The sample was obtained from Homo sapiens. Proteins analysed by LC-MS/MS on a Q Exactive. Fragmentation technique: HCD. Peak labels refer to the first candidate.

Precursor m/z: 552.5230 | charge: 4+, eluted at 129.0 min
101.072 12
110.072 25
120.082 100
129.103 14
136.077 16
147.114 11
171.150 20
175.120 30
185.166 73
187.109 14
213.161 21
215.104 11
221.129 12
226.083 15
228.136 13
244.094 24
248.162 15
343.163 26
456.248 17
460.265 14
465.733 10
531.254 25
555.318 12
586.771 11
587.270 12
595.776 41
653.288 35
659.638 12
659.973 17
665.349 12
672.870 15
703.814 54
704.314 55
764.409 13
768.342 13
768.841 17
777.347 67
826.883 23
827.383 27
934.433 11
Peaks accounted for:
120.082	imm. F
185.166	a2
777.347	y12 2+
704.314	y11 2+ isotope
703.814	y11 2+
595.776	y9 2+
653.288	y10 2+
175.120	y1
827.383	y13 2+ isotope
343.163	internal VQD
531.254	y8 2+
110.072	imm. H
244.094	internal QD
826.883	y13 2+
213.161	b2
768.841	y12-NH3 2+
456.248	b4
460.265	y3
187.109	internal DV-CO
768.342	y12-H2O 2+
228.136	internal VQ
101.072	imm. Q
555.318	b5
587.270	y9-H2O 2+ isotope
215.104	internal DV
586.771	y9-H2O 2+
465.733	y7 2+
Peptide candidates:
#1 LVQDVVFTDEMAHFDRER (confidence 99%)
Modifications: none | Formula: C96H147N27O31S | Precursor error: +6.9 ppm | Bond coverage: 11 of 17 | Protein match: Catalase (CAT, P04040) | Protein's organism: Homo sapiens | Order taken from the database: L1-V2, Q3-D4, A12-D15, R16-E17